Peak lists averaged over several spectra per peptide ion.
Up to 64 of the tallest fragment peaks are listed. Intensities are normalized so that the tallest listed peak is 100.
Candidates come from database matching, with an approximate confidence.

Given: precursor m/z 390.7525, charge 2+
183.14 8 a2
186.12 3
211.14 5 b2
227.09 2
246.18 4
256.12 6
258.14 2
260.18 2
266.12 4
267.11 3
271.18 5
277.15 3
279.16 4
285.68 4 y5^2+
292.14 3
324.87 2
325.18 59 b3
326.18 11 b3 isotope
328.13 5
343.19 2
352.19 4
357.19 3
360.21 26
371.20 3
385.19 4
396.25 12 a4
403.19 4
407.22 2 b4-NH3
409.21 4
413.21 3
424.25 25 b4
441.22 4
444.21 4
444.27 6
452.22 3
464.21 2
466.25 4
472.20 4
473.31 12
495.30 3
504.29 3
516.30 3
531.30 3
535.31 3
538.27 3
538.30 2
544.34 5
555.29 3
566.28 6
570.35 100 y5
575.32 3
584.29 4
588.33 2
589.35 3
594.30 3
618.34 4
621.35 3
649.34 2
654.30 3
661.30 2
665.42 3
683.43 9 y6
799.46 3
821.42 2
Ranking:
- PLNVPIK, 0.50
- LPNVPIK, 0.20
- other, 0.30

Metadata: Sample organism: Zea mays. Spectra were acquired by CID fragmentation.